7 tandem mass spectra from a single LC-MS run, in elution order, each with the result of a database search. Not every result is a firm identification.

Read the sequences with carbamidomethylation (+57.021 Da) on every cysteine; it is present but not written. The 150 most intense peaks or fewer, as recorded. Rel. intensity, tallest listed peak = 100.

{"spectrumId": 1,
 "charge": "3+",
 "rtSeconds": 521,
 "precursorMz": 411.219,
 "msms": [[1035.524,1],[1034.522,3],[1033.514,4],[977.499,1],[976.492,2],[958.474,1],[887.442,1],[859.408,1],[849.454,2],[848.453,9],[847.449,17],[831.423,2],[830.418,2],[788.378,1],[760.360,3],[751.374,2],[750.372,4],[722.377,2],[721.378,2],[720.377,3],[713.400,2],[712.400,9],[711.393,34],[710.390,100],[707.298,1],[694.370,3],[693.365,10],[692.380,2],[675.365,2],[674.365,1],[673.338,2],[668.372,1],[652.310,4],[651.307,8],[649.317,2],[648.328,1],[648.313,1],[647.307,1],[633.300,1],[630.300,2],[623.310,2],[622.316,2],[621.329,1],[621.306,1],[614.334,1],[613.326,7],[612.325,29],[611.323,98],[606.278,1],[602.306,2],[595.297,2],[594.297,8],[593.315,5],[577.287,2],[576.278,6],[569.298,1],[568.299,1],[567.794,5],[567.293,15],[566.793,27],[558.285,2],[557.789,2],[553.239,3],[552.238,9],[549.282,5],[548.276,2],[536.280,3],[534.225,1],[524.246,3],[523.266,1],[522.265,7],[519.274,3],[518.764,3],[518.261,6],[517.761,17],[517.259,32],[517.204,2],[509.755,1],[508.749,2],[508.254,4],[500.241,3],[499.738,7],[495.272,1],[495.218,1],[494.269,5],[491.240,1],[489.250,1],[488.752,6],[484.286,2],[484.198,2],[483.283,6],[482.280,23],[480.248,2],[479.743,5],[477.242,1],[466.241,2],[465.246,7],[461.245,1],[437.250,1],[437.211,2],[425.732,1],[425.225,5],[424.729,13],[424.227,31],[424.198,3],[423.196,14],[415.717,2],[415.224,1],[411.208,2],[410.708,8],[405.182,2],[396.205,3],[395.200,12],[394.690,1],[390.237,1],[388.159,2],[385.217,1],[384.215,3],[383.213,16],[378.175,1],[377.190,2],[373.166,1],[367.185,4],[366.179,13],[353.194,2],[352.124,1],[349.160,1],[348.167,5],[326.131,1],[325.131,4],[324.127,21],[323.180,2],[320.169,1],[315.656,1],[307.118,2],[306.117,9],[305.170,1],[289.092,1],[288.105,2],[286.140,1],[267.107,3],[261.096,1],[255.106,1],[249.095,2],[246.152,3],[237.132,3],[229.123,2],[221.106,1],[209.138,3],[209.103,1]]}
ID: VVGEHVEVHAR [secure, 99%]
Taxon: Homo sapiens
Assignments:
246.152	y2
383.213	y3
482.280	y4
611.323	y5
710.390	y6
847.449	y7
424.227	y7(2+)
976.492	y8
488.752	y8(2+)
1033.514	y9
517.259	y9(2+)
566.793	y10(2+)
522.265	b5
621.329	b6
750.372	b7
425.225	b8(2+)
593.315	y5-H2O
594.297	y5-NH3
692.380	y6-H2O
693.365	y6-NH3
830.418	y7-NH3
415.224	y7-H2O(2+)
415.717	y7-NH3(2+)
958.474	y8-H2O
479.743	y8-H2O(2+)
508.254	y9-H2O(2+)
508.749	y9-NH3(2+)
557.789	y10-H2O(2+)
494.269	a5
722.377	a7
209.103	internal HA
209.138	internal HV-CO
237.132	internal HV
249.095	internal EH-H2O
267.107	internal EH
286.140	internal VGE
306.117	internal GEH-H2O
324.127	internal GEH
423.196	internal VGEH
437.211	internal EVHA
465.246	internal HVEV
495.218	internal EHVE
307.118	internal GEH-H2O isotope
325.131	internal GEH isotope
384.215	y3 isotope
385.217	y3 2nd isotope
424.198	internal VGEH isotope
424.729	y7(2+) isotope
480.248	y8-H2O(2+) isotope
483.283	y4 isotope
484.286	y4 2nd isotope
489.250	y8(2+) isotope
495.272	a5 isotope
517.761	y9(2+) isotope
518.261	y9(2+) 2nd isotope
518.764	y9(2+) 3rd isotope
523.266	b5 isotope
567.293	y10(2+) isotope
567.794	y10(2+) 2nd isotope
568.299	y10(2+) 3rd isotope
595.297	y5-NH3 isotope
612.325	y5 isotope
613.326	y5 2nd isotope
614.334	y5 3rd isotope
694.370	y6-NH3 isotope
711.393	y6 isotope
712.400	y6 2nd isotope
713.400	y6 3rd isotope
751.374	b7 isotope
831.423	y7-NH3 isotope
848.453	y7 isotope
849.454	y7 2nd isotope
977.499	y8 isotope
1034.522	y9 isotope
1035.524	y9 2nd isotope

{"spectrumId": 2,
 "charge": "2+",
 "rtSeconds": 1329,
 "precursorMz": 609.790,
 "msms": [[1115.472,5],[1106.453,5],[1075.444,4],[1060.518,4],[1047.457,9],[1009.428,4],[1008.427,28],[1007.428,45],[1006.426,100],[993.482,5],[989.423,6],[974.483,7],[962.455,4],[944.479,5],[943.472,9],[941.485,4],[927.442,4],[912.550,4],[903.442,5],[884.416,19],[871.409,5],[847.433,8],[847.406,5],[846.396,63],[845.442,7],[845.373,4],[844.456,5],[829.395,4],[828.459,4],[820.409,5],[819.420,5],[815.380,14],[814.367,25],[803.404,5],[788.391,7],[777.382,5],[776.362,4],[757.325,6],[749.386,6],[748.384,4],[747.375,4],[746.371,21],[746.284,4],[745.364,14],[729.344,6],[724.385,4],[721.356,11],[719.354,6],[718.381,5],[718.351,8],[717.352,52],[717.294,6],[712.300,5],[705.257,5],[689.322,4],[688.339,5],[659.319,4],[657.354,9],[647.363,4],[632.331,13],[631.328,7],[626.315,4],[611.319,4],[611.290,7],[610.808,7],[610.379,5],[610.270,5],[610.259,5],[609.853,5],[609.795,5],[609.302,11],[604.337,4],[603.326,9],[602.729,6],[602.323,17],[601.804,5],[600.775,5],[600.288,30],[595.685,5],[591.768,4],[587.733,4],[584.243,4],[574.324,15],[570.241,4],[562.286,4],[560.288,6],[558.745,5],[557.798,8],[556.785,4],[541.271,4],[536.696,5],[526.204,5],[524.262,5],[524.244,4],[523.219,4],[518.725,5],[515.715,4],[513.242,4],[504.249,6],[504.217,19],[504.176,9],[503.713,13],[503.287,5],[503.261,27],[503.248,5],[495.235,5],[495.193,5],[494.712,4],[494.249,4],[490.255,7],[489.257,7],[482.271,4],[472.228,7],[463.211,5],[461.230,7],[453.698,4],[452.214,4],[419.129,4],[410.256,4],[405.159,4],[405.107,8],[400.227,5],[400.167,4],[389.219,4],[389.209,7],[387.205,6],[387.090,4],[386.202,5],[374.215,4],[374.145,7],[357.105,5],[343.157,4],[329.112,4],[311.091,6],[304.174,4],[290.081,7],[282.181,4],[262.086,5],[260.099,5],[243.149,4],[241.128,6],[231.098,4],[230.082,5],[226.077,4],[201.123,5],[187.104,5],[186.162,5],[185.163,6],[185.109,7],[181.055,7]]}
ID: LVCEDVNVDR [secure, 99%]
Taxon: Homo sapiens
Assignments:
389.219	y3
503.261	y4
602.323	y5
717.352	y6
846.396	y7
1006.426	y8
503.713	y8(2+)
494.712	y8-H2O(2+)
185.163	a2
609.795	prec(2+)
405.107	internal CED
504.176	internal VCED
603.326	y5 isotope
718.351	y6 isotope
719.354	y6 2nd isotope
847.406	y7 isotope
1007.428	y8 isotope
1008.427	y8 2nd isotope
1009.428	y8 3rd isotope

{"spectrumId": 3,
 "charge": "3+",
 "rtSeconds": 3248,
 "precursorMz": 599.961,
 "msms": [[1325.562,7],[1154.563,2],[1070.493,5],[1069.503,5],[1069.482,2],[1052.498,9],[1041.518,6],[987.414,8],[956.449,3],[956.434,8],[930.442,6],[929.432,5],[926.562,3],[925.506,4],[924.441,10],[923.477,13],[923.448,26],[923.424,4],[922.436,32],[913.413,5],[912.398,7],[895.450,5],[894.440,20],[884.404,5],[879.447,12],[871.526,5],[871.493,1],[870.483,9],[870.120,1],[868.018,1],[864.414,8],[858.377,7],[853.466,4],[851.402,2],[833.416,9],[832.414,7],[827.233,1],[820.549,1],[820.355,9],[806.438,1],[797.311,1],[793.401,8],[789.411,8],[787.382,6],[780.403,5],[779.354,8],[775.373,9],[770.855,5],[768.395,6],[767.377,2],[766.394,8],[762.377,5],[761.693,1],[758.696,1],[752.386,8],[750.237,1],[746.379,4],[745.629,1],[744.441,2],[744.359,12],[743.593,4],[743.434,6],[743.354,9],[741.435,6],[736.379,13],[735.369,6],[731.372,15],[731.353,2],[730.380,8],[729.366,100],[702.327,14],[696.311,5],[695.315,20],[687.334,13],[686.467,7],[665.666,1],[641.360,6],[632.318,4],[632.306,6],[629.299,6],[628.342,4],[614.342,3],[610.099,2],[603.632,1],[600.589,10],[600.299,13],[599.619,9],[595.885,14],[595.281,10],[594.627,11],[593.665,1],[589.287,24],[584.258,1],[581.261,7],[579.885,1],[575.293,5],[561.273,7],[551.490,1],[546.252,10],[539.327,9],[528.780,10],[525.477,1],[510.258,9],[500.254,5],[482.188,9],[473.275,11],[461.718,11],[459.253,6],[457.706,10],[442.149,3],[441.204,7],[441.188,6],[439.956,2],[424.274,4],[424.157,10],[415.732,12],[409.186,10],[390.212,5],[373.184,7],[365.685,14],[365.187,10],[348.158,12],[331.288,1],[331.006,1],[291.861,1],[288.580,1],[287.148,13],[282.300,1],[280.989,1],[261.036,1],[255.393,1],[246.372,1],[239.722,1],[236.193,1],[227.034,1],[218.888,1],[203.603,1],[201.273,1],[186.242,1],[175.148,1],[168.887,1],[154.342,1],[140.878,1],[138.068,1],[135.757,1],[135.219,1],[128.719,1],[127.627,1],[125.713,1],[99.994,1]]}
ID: YYRPDLNFPCSLPR [probable, 90%]
Taxon: Homo sapiens
Assignments:
632.318	y5
729.366	y6
365.187	y6(2+)
736.379	y12(2+)
695.315	b5
348.158	b5(2+)
922.436	b7
461.718	b7(2+)
1069.503	b8
1052.498	b8-NH3
894.440	a7
895.450	a7 isotope
923.448	b7 isotope

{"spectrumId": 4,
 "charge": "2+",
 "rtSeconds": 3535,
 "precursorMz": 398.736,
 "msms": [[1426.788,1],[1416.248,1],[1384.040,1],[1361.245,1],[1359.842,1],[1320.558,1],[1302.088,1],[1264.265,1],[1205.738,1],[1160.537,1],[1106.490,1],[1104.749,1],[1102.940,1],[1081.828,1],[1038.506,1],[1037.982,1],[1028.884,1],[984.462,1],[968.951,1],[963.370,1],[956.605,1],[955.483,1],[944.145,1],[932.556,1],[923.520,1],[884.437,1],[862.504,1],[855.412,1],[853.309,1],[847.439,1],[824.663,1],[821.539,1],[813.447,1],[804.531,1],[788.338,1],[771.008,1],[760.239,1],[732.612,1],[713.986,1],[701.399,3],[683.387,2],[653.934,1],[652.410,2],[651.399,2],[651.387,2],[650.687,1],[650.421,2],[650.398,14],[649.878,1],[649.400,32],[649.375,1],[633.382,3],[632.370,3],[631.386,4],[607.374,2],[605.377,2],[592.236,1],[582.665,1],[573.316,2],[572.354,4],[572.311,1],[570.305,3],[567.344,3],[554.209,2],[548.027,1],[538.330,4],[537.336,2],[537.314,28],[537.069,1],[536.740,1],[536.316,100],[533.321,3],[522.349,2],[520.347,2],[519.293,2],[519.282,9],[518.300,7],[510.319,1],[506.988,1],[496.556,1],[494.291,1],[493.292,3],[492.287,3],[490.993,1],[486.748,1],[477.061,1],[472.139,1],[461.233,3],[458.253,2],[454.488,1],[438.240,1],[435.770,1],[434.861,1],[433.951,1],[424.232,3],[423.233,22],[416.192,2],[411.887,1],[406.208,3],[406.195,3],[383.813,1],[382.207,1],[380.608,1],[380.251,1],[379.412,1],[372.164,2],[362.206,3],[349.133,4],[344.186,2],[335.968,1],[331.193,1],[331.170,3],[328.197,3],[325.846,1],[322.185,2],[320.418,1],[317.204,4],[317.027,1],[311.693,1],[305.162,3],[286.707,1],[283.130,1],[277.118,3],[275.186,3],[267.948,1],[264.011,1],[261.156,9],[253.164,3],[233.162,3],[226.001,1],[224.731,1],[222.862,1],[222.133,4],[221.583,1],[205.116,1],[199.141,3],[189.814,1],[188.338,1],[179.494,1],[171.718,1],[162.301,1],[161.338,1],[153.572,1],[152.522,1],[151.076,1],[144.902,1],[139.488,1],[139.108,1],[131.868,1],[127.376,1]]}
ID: no confident match

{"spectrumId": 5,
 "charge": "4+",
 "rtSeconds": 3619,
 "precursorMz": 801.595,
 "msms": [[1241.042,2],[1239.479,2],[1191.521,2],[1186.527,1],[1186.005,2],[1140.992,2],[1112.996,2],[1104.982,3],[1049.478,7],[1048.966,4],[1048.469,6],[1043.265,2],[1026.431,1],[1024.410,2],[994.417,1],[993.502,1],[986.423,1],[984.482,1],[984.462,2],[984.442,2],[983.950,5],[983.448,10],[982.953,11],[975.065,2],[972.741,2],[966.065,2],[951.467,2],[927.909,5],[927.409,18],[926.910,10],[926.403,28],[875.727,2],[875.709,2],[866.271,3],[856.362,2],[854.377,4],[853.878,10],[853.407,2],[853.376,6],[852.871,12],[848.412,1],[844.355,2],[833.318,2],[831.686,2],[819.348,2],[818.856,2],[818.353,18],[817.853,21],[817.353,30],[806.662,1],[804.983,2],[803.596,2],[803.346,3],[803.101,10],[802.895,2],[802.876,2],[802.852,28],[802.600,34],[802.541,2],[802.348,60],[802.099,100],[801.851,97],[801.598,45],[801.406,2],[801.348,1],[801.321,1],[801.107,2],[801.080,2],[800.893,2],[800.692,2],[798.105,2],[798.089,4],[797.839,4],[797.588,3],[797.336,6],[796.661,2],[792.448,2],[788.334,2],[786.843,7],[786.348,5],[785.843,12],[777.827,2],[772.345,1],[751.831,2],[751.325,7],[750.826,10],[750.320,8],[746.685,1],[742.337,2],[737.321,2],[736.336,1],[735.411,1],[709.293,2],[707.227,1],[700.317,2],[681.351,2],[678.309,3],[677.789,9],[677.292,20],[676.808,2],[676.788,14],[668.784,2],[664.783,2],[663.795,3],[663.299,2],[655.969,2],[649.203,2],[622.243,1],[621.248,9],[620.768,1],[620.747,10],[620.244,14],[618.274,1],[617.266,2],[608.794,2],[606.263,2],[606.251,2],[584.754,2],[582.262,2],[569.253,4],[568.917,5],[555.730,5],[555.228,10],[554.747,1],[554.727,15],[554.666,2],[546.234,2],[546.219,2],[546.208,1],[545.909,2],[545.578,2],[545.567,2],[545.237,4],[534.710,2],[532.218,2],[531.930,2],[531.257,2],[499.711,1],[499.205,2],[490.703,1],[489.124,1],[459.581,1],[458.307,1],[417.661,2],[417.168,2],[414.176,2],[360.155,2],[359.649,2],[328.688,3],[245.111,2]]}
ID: KYCEHDFQMLFAPCCHQCGEFIIGR [secure, 99%]
Assignments:
458.307	y4
951.467	y8
608.794	y10(2+)
817.353	y13(2+)
545.237	y13(3+)
852.871	y14(2+)
568.917	y14(3+)
926.403	y15(2+)
982.953	y16(2+)
1048.469	y17(2+)
359.649	b5(2+)
833.318	b6
417.168	b6(2+)
490.703	b7(2+)
554.727	b8(2+)
1239.479	b9
620.244	b9(2+)
676.788	b10(2+)
750.320	b11(2+)
785.843	b12(2+)
804.983	b18(3+)
531.257	y9-H2O(2+)
844.355	y14-NH3(2+)
546.219	b8-NH3(2+)
797.336	prec-NH3(4+)
801.598	prec(4+)
545.567	y13(3+) isotope
555.228	b8(2+) isotope
555.730	b8(2+) 2nd isotope
569.253	y14(3+) isotope
620.747	b9(2+) isotope
621.248	b9(2+) 2nd isotope
677.292	b10(2+) isotope
677.789	b10(2+) 2nd isotope
750.826	b11(2+) isotope
751.325	b11(2+) 2nd isotope
751.831	b11(2+) 3rd isotope
786.348	b12(2+) isotope
786.843	b12(2+) 2nd isotope
797.588	prec-NH3(4+) isotope
797.839	prec-NH3(4+) 2nd isotope
798.089	prec-NH3(4+) 3rd isotope
801.851	prec(4+) isotope
802.099	prec(4+) 2nd isotope
802.348	prec(4+) 3rd isotope
817.853	y13(2+) isotope
818.353	y13(2+) 2nd isotope
818.856	y13(2+) 3rd isotope
853.376	y14(2+) isotope
853.878	y14(2+) 2nd isotope
854.377	y14(2+) 3rd isotope
926.910	y15(2+) isotope
927.409	y15(2+) 2nd isotope
927.909	y15(2+) 3rd isotope
983.448	y16(2+) isotope
983.950	y16(2+) 2nd isotope
1048.966	y17(2+) isotope

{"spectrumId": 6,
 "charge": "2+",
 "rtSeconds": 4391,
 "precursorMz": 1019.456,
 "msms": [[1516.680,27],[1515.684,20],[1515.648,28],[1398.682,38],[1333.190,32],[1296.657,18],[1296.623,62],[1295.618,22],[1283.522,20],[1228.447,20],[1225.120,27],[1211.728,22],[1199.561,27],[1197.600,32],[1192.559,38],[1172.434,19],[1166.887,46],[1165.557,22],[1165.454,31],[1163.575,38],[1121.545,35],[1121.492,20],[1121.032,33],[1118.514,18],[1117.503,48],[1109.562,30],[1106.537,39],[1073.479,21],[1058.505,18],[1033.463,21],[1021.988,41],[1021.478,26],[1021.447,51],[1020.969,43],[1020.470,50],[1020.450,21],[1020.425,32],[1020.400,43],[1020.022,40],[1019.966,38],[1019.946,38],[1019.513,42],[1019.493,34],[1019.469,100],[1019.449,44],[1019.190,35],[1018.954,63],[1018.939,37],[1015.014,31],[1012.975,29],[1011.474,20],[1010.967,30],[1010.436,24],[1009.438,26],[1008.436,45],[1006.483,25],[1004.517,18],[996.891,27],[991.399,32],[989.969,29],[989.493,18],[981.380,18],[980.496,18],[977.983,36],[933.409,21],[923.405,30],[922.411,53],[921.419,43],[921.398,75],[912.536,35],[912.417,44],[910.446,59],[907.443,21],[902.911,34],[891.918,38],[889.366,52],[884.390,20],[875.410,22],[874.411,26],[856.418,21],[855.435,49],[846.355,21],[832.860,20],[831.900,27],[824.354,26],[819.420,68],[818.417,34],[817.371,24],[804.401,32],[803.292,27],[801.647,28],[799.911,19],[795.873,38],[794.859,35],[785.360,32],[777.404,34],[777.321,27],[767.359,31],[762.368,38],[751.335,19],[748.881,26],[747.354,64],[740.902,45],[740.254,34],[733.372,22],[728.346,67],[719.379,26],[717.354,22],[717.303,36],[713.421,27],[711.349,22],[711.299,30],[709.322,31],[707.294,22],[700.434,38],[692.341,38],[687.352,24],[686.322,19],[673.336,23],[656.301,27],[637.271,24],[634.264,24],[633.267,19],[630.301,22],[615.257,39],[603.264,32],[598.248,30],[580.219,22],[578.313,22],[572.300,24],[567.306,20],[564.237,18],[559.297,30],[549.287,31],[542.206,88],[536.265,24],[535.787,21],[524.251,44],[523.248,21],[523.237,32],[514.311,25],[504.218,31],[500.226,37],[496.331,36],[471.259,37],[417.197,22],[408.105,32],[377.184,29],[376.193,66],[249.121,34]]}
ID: FEVFCYALSPDDGTNFR [probable, 90%]
Taxon: Homo sapiens
Assignments:
709.322	y6
824.354	y7
921.398	y8
1008.436	y9
1192.559	y11
1515.648	y13
376.193	b3
523.248	b4
846.355	b6
1117.503	b9
991.399	y9-NH3
249.121	a2
1019.449	prec(2+)
1009.438	y9 isotope
1010.436	y9 2nd isotope
1118.514	b9 isotope

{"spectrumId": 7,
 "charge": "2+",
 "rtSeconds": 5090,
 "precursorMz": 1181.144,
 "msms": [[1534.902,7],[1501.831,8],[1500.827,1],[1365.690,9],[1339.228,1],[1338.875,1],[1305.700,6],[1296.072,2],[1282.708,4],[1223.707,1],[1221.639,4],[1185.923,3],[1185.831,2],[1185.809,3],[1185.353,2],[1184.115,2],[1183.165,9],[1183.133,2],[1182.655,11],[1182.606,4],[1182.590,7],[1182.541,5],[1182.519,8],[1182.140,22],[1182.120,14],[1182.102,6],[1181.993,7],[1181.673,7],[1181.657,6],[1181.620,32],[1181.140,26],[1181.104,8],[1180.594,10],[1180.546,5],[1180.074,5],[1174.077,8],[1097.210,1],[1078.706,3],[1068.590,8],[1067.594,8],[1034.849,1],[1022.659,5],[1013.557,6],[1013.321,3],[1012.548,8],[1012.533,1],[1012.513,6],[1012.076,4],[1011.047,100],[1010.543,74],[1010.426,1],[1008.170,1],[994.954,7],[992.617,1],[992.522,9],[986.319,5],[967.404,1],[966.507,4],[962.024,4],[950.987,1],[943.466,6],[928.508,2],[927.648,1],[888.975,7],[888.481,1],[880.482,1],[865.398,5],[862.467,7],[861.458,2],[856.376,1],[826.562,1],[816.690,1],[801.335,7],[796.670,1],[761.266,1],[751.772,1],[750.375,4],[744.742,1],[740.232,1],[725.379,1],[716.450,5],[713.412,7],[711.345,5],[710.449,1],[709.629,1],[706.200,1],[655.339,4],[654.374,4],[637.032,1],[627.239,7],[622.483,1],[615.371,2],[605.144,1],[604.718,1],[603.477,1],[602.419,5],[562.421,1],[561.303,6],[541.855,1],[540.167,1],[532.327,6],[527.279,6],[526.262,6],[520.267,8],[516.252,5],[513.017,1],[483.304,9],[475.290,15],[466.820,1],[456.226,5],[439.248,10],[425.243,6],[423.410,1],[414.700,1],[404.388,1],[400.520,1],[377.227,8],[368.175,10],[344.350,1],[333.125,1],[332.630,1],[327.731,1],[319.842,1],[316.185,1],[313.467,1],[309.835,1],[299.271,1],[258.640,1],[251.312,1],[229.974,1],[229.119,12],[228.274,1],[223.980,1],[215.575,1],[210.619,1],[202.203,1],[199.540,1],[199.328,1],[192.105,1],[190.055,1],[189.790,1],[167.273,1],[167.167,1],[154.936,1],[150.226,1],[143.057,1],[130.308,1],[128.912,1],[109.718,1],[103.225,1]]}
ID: VELPPPDLGPSSALNQTLMLLR [uncertain, 60%]
Assignments:
532.327	y4
1500.827	y14
962.024	y18(2+)
1010.543	y19(2+)
229.119	b2
439.248	b4
861.458	b8
1181.140	prec(2+)
1011.047	y19(2+) isotope

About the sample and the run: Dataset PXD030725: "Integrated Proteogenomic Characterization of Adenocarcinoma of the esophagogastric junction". The sample material stems from Homo sapiens. Proteomic and phosphoproteomic profiling of esophagogastric junction adenocarcinoma tumors and paired normal adjacent tissues from patients. The design supports tumor versus normal adjacent tissue comparisons and comparison of proteomic subtypes among tumors. Recorded for this sample: material: esophagogastric junction tissue. The digesting enzyme was trypsin. Instrument for these spectra: autoflex.